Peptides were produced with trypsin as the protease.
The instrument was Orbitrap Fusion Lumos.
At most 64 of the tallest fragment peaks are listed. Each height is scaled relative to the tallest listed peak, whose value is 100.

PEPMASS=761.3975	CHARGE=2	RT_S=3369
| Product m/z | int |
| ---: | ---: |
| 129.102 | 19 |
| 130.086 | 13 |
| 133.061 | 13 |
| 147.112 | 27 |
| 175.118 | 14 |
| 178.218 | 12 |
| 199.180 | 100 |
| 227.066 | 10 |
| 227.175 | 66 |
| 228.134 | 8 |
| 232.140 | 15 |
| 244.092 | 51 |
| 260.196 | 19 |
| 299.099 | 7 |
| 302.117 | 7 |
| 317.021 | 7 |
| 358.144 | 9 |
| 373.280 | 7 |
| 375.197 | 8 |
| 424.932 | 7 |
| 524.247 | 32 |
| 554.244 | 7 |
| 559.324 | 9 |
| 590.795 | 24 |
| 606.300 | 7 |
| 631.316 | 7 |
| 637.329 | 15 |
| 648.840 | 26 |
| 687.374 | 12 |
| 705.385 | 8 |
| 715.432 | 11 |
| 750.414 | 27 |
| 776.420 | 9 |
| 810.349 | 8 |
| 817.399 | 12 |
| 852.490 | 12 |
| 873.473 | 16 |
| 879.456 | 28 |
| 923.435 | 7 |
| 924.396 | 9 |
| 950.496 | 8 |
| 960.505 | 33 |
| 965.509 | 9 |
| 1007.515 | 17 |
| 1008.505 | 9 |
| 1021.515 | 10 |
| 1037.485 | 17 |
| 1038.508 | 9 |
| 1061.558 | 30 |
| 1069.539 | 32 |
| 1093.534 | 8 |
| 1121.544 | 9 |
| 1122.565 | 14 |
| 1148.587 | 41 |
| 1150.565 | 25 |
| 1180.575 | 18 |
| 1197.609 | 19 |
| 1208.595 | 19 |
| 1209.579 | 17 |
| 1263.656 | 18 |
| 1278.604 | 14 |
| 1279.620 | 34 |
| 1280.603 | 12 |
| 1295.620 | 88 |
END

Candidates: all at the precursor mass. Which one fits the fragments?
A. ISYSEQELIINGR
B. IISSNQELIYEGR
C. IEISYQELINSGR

B
For the b and y ions, the match counts are 2 for A, 10 for B and 2 for C.

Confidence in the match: near certain, 99%
Marked peaks: 175.118 is y1+ | 199.180 is a2+ | 227.175 is b2+ | 232.140 is y2+ | 524.247 is y4+ | 637.329 is y5+ | 750.414 is y6+ | 879.456 is y7+ | 1007.515 is y8+ | 1208.595 is y10+ | 1278.604 is y11-NH3+ | 1295.620 is y11+
Further peaks fit a co-eluting peptide: ILVQGC(+57.02)HAAAELIK/2 at m/z 761.92, with 147.112 is y1+ | 260.196 is y2+ | 373.280 is y3+ | 715.432 is y7+ | 852.490 is y8+ | 1069.539 is y10+ | 1150.565 is b11+ | 1197.609 is y11+ | 1263.656 is b12+